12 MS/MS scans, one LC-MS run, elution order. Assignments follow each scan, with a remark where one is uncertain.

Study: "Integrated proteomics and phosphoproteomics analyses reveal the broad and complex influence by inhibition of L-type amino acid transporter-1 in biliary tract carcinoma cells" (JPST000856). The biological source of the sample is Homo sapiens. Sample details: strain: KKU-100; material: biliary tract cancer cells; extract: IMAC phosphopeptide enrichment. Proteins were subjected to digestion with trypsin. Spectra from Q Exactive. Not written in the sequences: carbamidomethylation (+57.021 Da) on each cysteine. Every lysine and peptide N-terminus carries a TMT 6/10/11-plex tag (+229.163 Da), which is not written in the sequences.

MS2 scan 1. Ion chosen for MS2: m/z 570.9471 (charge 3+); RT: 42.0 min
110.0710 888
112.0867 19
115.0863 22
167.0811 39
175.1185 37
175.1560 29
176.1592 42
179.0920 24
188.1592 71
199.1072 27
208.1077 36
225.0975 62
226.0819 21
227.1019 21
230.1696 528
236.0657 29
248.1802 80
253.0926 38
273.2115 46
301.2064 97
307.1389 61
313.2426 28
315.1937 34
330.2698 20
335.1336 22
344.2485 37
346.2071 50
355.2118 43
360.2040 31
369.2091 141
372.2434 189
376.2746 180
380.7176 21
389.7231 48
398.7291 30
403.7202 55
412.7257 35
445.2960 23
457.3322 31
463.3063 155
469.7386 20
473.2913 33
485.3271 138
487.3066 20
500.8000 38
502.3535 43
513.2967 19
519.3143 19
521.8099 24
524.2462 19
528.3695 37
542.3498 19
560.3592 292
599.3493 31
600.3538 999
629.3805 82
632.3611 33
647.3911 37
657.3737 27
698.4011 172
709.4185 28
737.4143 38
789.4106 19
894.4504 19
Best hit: AALDHSCS[Phospho]PSK (80%); else AALDHS[Phospho]CSPSK (20%)
Too few site-determining ions to place the modification firmly.
Species: Homo sapiens
Labelled peaks for the leading candidate:
| m/z | ion |
|---|---|
| 110.0710 | Imm-H |
| 225.0975 | internal HS |
| 230.1696 | intact tag |
| 253.0926 | internal DH |
| 273.2115 | a1 |
| 301.2064 | b1 |
| 315.1937 | y4-H3PO4++ |
| 344.2485 | a2 |
| 360.2040 | b5-H2O++ |
| 369.2091 | b5++ |
| 372.2434 | b2 |
| 376.2746 | y1 |
| 403.7202 | b6-H2O++ |
| 412.7257 | b6++ |
| 445.2960 | y2-H2O |
| 457.3322 | a3 |
| 463.3063 | y2 |
| 485.3271 | b3 |
| 542.3498 | y3-H2O |
| 560.3592 | y3 |
| 600.3538 | b4 |
| 629.3805 | y4-H3PO4 |
| 709.4185 | a5 |
| 737.4143 | b5 |
| 789.4106 | y5-H3PO4 |

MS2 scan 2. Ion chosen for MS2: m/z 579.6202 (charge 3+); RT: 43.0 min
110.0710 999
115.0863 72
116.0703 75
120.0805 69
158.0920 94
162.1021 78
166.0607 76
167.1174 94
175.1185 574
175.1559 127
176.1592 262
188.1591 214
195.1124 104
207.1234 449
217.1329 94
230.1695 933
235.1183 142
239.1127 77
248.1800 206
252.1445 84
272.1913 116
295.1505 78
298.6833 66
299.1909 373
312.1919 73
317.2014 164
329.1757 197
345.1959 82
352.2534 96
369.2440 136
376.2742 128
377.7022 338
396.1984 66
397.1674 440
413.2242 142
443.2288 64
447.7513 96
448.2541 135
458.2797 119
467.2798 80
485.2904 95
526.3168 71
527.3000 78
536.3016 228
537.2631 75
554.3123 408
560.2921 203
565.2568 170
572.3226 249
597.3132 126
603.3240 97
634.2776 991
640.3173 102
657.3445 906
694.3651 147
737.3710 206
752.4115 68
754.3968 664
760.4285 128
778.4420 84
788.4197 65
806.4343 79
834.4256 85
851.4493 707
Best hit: S[Phospho]PASPHPPPFTHR (95%)
Elemental formula: C73[13C]4H115N21[15N]O22P
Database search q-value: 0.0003
Species: Homo sapiens
Residues whose order the peaks leave open: P2-A3, S4-H6, T11-H12
Labelled peaks:
| m/z | ion |
|---|---|
| 110.0710 | Imm-H |
| 120.0805 | Imm-F |
| 158.0920 | y1-NH3 |
| 167.1174 | internal PP-CO |
| 175.1185 | y1 |
| 195.1124 | internal PP |
| 207.1234 | internal PH-CO |
| 230.1695 | intact tag |
| 235.1183 | internal PH |
| 239.1127 | internal TH |
| 295.1505 | y2-NH3 |
| 329.1757 | y5++ |
| 377.7022 | y6++ |
| 396.1984 | y3-NH3 |
| 397.1674 | b1 |
| 413.2242 | y3 |
| 443.2288 | internal PPFT |
| 467.2798 | b3-H3PO4 |
| 537.2631 | a3 |
| 554.3123 | b4-H3PO4 |
| 560.2921 | y4 |
| 565.2568 | b3 |
| 634.2776 | b4-H2O |
| 640.3173 | y5-NH3 |
| 657.3445 | y5 |
| 737.3710 | y6-NH3 |
| 754.3968 | y6 |
| 788.4197 | b6-H3PO4 |
| 834.4256 | y7-NH3 |
| 851.4493 | y7 |

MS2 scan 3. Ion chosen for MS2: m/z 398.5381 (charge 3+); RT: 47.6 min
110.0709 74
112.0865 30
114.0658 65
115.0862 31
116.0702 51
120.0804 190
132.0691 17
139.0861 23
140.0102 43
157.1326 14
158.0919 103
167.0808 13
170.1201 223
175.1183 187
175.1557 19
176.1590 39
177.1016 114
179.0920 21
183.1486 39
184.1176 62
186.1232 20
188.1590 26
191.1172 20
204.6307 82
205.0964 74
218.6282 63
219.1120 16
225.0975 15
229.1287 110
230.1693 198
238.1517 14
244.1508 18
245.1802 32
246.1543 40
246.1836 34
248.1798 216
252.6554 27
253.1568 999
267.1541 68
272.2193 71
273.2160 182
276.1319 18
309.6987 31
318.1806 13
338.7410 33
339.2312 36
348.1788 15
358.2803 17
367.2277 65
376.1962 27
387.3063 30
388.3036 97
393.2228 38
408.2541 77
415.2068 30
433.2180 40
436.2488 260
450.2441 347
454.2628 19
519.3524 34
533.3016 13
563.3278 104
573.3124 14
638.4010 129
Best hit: HS[Phospho]PLGFAR (99%)
Elemental formula: C48[13C]4H82N14[15N]O15P
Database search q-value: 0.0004
Species: Homo sapiens
Residues whose order the peaks leave open: S2-P3
Labelled peaks:
| m/z | ion |
|---|---|
| 110.0709 | Imm-H |
| 112.0865 | Imm-R-NH3 |
| 120.0804 | Imm-F |
| 158.0919 | y1-NH3 |
| 175.1183 | y1 |
| 184.1176 | b1++ |
| 218.6282 | b2-H3PO4++ |
| 229.1287 | y2-NH3 |
| 230.1693 | intact tag |
| 246.1543 | y2 |
| 267.1541 | b3-H3PO4++ |
| 276.1319 | internal GFA |
| 318.1806 | internal LGF |
| 339.2312 | a1 |
| 367.2277 | b1 |
| 376.1962 | y3-NH3 |
| 393.2228 | y3 |
| 433.2180 | y4-NH3 |
| 436.2488 | b2-H3PO4 |
| 450.2441 | y4 |
| 533.3016 | b3-H3PO4 |
| 563.3278 | y5 |

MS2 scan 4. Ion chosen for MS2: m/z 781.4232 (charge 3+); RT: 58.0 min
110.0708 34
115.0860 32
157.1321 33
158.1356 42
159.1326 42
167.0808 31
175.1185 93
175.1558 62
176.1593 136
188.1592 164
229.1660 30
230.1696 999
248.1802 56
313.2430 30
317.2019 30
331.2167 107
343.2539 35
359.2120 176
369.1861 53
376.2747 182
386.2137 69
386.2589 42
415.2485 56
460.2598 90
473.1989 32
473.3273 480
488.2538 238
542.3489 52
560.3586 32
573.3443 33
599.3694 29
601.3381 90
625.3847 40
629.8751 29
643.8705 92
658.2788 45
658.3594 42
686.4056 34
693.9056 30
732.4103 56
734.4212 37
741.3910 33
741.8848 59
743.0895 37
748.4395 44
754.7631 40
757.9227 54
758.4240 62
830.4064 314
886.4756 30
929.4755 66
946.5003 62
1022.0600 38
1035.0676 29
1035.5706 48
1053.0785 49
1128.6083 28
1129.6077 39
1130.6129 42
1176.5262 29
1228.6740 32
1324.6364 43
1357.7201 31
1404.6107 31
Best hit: EELGGDVKVES[Phospho]TSPK (50%); else EELGGDVKVESTS[Phospho]PK (25%); else EELGGDVKVEST[Phospho]SPK (20%)
Too few site-determining ions to place the modification firmly.
Species: Homo sapiens
Labelled peaks for the leading candidate:
| m/z | ion |
|---|---|
| 230.1696 | intact tag |
| 331.2167 | a1 |
| 359.2120 | b1 |
| 376.2747 | y1 |
| 460.2598 | a2 |
| 473.3273 | y2 |
| 488.2538 | b2 |
| 542.3489 | y3-H2O |
| 560.3586 | y3 |
| 573.3443 | a3 |
| 601.3381 | b3 |
| 643.8705 | b8++ |
| 658.3594 | b4 |
| 757.9227 | b10++ |
| 758.4240 | b10++ iso1 |
| 830.4064 | b6 |
| 886.4756 | b13-H3PO4++ |
| 929.4755 | b7 |

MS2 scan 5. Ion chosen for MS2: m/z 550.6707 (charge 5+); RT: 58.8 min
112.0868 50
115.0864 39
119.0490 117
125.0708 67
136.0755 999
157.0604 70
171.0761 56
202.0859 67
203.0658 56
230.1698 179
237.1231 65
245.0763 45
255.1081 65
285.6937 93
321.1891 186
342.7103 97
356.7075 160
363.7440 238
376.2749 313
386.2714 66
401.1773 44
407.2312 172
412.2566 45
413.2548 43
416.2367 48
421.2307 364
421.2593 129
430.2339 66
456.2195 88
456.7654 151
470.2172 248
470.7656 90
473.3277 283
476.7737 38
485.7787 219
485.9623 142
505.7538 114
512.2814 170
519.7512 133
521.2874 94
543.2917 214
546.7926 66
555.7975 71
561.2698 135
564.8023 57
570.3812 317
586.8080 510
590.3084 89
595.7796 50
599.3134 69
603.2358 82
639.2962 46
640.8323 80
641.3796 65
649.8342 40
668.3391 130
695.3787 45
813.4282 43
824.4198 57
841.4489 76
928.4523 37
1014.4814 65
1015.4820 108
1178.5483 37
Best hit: RWS[Phospho]AEVTSSTYSDEDRPPK (99%)
Elemental formula: C110[13C]8H184N29[15N]2O42P
Species: Homo sapiens
Residues whose order the peaks leave open: W2-E5, T7-T10
Labelled peaks:
| m/z | ion |
|---|---|
| 112.0868 | Imm-R-NH3 |
| 136.0755 | Imm-Y |
| 203.0658 | internal SD |
| 230.1698 | intact tag |
| 245.0763 | internal DE |
| 285.6937 | y3++ |
| 321.1891 | b3-H3PO4++ |
| 356.7075 | b4-H3PO4++ |
| 363.7440 | y4++ |
| 376.2749 | y1 |
| 386.2714 | b1 |
| 401.1773 | internal EDR |
| 412.2566 | y5-H2O++ |
| 421.2307 | b5-H3PO4++ |
| 421.2593 | y5++ |
| 470.2172 | b5++ |
| 470.7656 | b6-H3PO4++ |
| 473.3277 | y2 |
| 476.7737 | y6-H2O++ |
| 485.7787 | y6++ |
| 519.7512 | b6++ |
| 521.2874 | b7-H3PO4++ |
| 543.2917 | y7++ |
| 561.2698 | b7-H2O++ |
| 564.8023 | b8-H3PO4++ |
| 570.3812 | y3 |
| 586.8080 | y8++ |
| 668.3391 | y9++ |
| 841.4489 | b5-H3PO4 |

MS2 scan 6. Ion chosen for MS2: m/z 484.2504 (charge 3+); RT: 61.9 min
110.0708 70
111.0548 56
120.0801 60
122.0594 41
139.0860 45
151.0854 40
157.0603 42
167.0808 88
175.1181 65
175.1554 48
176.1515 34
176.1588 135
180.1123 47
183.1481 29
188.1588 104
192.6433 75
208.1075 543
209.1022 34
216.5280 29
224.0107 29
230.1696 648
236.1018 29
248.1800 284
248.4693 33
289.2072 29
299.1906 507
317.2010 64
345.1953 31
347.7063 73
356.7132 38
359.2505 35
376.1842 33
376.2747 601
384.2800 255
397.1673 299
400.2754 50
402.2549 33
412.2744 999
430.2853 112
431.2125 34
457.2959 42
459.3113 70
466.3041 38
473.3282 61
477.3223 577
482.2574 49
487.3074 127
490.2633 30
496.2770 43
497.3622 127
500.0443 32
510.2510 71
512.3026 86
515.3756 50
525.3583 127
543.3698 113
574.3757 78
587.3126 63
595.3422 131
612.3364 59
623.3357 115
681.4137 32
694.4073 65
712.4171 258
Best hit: S[Phospho]LLSS[Phospho]PTK (70%); else S[Phospho]LLS[Phospho]SPTK (25%)
Too few site-determining ions to place the modification firmly.
Species: Homo sapiens
Labelled peaks for the leading candidate:
| m/z | ion |
|---|---|
| 230.1696 | intact tag |
| 359.2505 | y1-NH3 |
| 376.2747 | y1 |
| 397.1673 | b1 |
| 412.2744 | b2-H3PO4 |
| 459.3113 | y2-H2O |
| 477.3223 | y2 |
| 482.2574 | a2 |
| 510.2510 | b2 |
| 525.3583 | b3-H3PO4 |
| 574.3757 | y3 |
| 595.3422 | a3 |
| 623.3357 | b3 |

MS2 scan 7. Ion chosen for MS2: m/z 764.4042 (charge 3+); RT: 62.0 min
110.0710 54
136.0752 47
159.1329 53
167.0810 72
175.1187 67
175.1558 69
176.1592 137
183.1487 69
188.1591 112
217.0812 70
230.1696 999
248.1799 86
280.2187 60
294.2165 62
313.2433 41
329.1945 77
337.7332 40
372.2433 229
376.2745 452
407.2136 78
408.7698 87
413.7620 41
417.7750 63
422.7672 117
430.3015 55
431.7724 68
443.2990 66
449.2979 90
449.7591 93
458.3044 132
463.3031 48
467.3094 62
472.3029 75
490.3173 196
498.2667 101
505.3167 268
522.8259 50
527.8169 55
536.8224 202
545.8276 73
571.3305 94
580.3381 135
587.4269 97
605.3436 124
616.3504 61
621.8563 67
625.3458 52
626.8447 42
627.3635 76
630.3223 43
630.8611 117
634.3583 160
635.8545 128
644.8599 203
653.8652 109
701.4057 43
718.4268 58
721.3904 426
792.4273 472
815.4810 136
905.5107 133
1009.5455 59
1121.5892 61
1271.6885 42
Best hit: KSS[Phospho]TVESEIASEEK (90%)
Elemental formula: C86[13C]12H167N19[15N]3O37P
Species: Homo sapiens
Residues whose order the peaks leave open: S3-E6, S7-E8
Labelled peaks:
| m/z | ion |
|---|---|
| 217.0812 | internal ES |
| 230.1696 | intact tag |
| 294.2165 | b1++ |
| 337.7332 | b2++ |
| 372.2433 | b3-H3PO4++ |
| 376.2745 | y1 |
| 422.7672 | b4-H3PO4++ |
| 472.3029 | b5-H3PO4++ |
| 505.3167 | y2 |
| 536.8224 | b6-H3PO4++ |
| 580.3381 | b7-H3PO4++ |
| 587.4269 | b1 |
| 616.3504 | y3-H2O |
| 634.3583 | y3 |
| 644.8599 | b8-H3PO4++ |
| 701.4057 | b9-H3PO4++ |
| 721.3904 | y4 |
| 792.4273 | y5 |
| 905.5107 | y6 |
| 1121.5892 | y8 |

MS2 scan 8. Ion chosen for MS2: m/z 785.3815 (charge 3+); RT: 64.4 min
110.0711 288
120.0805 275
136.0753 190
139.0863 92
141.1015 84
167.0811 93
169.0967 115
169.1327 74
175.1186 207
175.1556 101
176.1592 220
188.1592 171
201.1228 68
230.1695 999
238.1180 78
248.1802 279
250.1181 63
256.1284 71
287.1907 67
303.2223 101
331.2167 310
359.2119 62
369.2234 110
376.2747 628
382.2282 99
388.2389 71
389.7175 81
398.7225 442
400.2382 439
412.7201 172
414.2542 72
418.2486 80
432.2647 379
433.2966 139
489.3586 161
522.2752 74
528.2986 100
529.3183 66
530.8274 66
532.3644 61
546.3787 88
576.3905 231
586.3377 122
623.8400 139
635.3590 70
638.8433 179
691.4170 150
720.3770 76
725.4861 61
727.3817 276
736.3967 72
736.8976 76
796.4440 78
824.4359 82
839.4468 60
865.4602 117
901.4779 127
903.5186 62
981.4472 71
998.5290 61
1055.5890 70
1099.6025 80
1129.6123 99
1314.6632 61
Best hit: TTPES[Phospho]PPYSSGSYDSIK (98%)
Elemental formula: C95[13C]8H159N20[15N]2O38P
Species: Homo sapiens
Residues whose order the peaks leave open: E4-S10, G11-Y13
Labelled peaks:
| m/z | ion |
|---|---|
| 136.0753 | Imm-Y |
| 230.1695 | intact tag |
| 303.2223 | a1 |
| 331.2167 | b1 |
| 376.2747 | y1 |
| 414.2542 | b2-H2O |
| 432.2647 | b2 |
| 489.3586 | y2 |
| 529.3183 | b3 |
| 576.3905 | y3 |
| 691.4170 | y4 |
| 727.3817 | b5-H3PO4 |
| 824.4359 | b6-H3PO4 |
| 998.5290 | y7 |

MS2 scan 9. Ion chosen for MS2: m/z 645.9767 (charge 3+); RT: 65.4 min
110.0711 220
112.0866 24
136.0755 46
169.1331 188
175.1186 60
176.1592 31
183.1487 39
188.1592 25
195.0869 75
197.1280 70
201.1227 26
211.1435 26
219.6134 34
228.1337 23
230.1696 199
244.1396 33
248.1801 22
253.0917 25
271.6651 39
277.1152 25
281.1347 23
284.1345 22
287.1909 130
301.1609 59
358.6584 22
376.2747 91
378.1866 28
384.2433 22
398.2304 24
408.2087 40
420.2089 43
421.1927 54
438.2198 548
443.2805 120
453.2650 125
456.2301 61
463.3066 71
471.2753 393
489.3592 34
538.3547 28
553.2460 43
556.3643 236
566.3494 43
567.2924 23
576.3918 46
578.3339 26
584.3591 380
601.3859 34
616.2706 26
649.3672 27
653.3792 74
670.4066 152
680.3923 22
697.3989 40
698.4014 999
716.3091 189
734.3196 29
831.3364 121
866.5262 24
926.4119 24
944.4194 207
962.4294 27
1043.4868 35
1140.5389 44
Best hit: GPSLNPVLDYDHGS[Phospho]R (99%)
Elemental formula: C78[13C]4H128N22[15N]O29P
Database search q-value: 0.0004
Species: Homo sapiens
Residues whose order the peaks leave open: P6-S14
Labelled peaks:
| m/z | ion |
|---|---|
| 110.0711 | Imm-H |
| 112.0866 | Imm-R-NH3 |
| 136.0755 | Imm-Y |
| 169.1331 | internal PV-CO |
| 175.1186 | y1 |
| 195.0869 | internal HG |
| 197.1280 | internal PV |
| 201.1227 | internal SL |
| 219.6134 | y4-H3PO4++ |
| 228.1337 | internal LN |
| 230.1696 | intact tag |
| 244.1396 | y2-H3PO4 |
| 253.0917 | internal DH |
| 287.1909 | b1 |
| 301.1609 | y3-H3PO4 |
| 358.6584 | y6-H3PO4++ |
| 384.2433 | b2 |
| 438.2198 | y4-H3PO4 |
| 443.2805 | a3 |
| 453.2650 | b3-H2O |
| 471.2753 | b3 |
| 553.2460 | y5-H3PO4 |
| 556.3643 | a4 |
| 566.3494 | b4-H2O |
| 584.3591 | b4 |
| 670.4066 | a5 |
| 680.3923 | b5-H2O |
| 698.4014 | b5 |
| 716.3091 | y6-H3PO4 |
| 831.3364 | y7-H3PO4 |
| 944.4194 | y8-H3PO4 |
| 1043.4868 | y9-H3PO4 |
| 1140.5389 | y10-H3PO4 |

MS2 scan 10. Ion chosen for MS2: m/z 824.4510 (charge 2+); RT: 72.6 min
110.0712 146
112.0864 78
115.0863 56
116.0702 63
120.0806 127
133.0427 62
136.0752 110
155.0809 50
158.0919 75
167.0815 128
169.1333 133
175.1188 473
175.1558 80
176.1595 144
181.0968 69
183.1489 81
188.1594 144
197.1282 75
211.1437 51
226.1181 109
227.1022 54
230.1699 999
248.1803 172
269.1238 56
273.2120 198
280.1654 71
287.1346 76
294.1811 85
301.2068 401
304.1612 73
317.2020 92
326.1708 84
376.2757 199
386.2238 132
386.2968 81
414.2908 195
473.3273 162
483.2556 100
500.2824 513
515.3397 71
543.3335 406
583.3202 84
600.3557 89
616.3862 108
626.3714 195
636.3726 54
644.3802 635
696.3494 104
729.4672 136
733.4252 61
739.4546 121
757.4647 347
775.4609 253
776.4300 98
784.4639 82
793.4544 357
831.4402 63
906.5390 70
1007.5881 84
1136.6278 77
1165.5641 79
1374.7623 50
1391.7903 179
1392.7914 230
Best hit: ALETIPIT[Phospho]PVER (99%)
Elemental formula: C68[13C]4H124N16[15N]O24P
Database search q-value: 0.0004
Species: Homo sapiens
Residues whose order the peaks leave open: P6-T8, P9-V10
Labelled peaks:
| m/z | ion |
|---|---|
| 112.0864 | Imm-R-NH3 |
| 158.0919 | y1-NH3 |
| 169.1333 | internal PV-CO |
| 175.1188 | y1 |
| 183.1489 | internal IP-CO |
| 197.1282 | internal PV |
| 211.1437 | internal IP |
| 230.1699 | intact tag |
| 273.2120 | a1 |
| 287.1346 | y2-NH3 |
| 301.2068 | b1 |
| 304.1612 | y2 |
| 326.1708 | internal PVE |
| 386.2968 | a2 |
| 414.2908 | b2 |
| 483.2556 | y4-NH3 |
| 500.2824 | y4 |
| 515.3397 | a3 |
| 543.3335 | b3 |
| 583.3202 | y5-H3PO4 |
| 616.3862 | a4 |
| 626.3714 | b4-H2O |
| 644.3802 | b4 |
| 729.4672 | a5 |
| 739.4546 | b5-H2O |
| 757.4647 | b5 |
| 775.4609 | p-H3PO4++ |
| 793.4544 | y7-H3PO4 |
| 906.5390 | y8-H3PO4 |
| 1007.5881 | y9-H3PO4 |
| 1136.6278 | y10-H3PO4 |

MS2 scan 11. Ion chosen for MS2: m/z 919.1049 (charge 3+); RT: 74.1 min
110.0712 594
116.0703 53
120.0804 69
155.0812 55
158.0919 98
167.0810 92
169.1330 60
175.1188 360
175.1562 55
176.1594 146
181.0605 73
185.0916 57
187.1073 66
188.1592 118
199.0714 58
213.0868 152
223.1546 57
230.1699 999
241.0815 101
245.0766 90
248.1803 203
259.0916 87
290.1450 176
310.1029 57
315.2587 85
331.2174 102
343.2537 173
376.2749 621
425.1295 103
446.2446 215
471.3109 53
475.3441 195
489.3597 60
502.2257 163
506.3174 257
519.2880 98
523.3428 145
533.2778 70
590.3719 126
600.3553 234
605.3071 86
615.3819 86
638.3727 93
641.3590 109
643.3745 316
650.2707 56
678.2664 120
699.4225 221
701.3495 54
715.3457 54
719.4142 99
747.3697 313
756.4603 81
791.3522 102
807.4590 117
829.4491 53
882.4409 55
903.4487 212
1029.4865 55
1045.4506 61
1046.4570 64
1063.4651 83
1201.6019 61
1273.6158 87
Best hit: TDSVDLKS[Phospho]PFGS[Phospho]PSAEAVSSR (90%)
Elemental formula: C106[13C]8H187N27[15N]2O45P2
Species: Homo sapiens
Residues whose order the peaks leave open: V4-D5, L6-S12, P13-E16, A17-S20
Labelled peaks:
| m/z | ion |
|---|---|
| 120.0804 | Imm-F |
| 158.0919 | y1-NH3 |
| 175.1188 | y1 |
| 230.1699 | intact tag |
| 331.2174 | b1 |
| 446.2446 | b2 |
| 519.2880 | y5 |
| 533.2778 | b3 |
| 600.3553 | b7-H2O++ |
| 747.3697 | b5 |
| 903.4487 | y9 |
| 1029.4865 | y11-H3PO4 |
| 1273.6158 | y13-H3PO4 |

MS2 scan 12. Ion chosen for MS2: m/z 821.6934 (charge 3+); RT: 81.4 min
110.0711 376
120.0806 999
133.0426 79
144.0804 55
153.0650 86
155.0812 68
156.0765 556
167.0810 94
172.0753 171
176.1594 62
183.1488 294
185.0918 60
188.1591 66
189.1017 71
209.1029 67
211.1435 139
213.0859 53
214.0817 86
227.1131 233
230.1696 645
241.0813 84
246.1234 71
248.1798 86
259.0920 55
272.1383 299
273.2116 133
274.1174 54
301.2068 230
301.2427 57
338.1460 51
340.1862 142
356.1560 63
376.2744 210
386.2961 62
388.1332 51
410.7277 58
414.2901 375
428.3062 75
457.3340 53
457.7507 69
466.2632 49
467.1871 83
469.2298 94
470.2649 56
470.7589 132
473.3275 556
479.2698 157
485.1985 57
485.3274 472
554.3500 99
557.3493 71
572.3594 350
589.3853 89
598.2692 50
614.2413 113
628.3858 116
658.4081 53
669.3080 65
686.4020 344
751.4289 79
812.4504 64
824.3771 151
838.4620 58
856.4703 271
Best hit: ALASNTSFFSGCS[Phospho]PIEEEAH (45%); else ALASNT[Phospho]SFFSGCSPIEEEAH (30%); else ALASNTS[Phospho]FFSGCSPIEEEAH (15%); else ALASNTSFFS[Phospho]GCSPIEEEAH (10%)
Too few site-determining ions to place the modification firmly.
Labelled peaks for the leading candidate:
| m/z | ion |
|---|---|
| 110.0711 | Imm-H |
| 120.0806 | Imm-F |
| 133.0426 | Imm-C(cam) |
| 156.0765 | y1 |
| 183.1488 | internal PI-CO |
| 209.1029 | y2-H2O |
| 211.1435 | internal PI |
| 227.1131 | y2 |
| 230.1696 | intact tag |
| 241.0813 | internal EE-H2O |
| 259.0920 | internal EE |
| 273.2116 | a1 |
| 301.2068 | b1 |
| 338.1460 | y3-H2O |
| 340.1862 | internal PIE |
| 356.1560 | y3 |
| 386.2961 | a2 |
| 388.1332 | internal EEE |
| 414.2901 | b2 |
| 457.3340 | a3 |
| 467.1871 | y4-H2O |
| 469.2298 | internal PIEE |
| 485.1985 | y4 |
| 485.3274 | b3 |
| 554.3500 | b4-H2O |
| 572.3594 | b4 |
| 598.2692 | internal PIEEE |
| 614.2413 | y5 |
| 658.4081 | a5 |
| 669.3080 | internal PIEEEA |
| 686.4020 | b5 |
| 824.3771 | y7 |
| 856.4703 | b7-H2O |